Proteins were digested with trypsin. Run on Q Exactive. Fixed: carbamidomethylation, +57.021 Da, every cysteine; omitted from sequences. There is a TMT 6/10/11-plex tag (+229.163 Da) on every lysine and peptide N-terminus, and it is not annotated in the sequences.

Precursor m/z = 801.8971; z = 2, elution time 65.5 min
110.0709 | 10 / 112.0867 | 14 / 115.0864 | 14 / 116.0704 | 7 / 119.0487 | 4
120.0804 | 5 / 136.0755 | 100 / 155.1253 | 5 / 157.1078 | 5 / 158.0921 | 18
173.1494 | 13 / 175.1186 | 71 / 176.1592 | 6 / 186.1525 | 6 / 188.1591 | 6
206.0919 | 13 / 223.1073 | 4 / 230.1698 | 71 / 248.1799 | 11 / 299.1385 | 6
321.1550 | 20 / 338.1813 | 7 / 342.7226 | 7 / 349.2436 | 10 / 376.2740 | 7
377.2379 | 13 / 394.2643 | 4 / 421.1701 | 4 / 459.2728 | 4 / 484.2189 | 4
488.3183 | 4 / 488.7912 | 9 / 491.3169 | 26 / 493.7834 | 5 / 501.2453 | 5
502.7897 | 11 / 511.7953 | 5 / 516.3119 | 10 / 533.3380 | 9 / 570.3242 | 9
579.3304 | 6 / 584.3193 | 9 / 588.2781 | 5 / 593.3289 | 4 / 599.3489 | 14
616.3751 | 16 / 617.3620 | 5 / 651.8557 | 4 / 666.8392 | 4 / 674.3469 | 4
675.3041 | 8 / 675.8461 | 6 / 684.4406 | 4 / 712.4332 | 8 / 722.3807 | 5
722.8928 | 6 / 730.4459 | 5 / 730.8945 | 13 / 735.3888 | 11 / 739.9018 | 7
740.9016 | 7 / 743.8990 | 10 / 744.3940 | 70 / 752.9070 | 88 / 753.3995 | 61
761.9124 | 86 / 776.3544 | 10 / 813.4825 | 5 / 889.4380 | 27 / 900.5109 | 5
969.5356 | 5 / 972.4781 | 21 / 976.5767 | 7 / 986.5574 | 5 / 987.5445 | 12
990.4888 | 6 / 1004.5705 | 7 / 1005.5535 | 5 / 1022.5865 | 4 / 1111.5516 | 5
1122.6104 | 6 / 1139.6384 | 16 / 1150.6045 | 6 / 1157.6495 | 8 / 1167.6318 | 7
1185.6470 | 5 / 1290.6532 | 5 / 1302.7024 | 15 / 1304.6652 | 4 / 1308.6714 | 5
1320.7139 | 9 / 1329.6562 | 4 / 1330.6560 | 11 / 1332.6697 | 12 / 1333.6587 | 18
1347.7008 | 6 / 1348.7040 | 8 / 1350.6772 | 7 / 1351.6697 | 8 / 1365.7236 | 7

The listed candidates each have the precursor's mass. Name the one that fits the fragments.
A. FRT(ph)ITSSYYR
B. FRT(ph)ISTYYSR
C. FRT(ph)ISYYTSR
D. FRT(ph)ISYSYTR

The answer is FRT(ph)ITSSYYR, option A. Matched b and y ions by option: 9 for A, 6 for B, 5 for C and 5 for D.

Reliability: 98%
Peak assignments: 175.12 y1, 338.18 y2, 501.25 y3, 588.28 y4, 675.30 y5, 776.35 y6, 889.44 y7, 377.24 b1, 533.34 b2, 157.11 y1-H2O, 158.09 y1-NH3, 321.16 y2-NH3, 484.22 y3-NH3, 972.48 y8-H3PO4, 516.31 b2-NH3, 616.38 b3-H3PO4, 459.27 b6-H3PO4++, 1004.57 b7-H3PO4, 502.79 b7-H3PO4++, 1167.63 b8-H3PO4, 584.32 b8-H3PO4++, 349.24 a1, 752.91 parent-H3PO4++, 112.09 imm(R-NH3), 120.08 imm(F), 136.08 imm(Y), 230.17 tag ion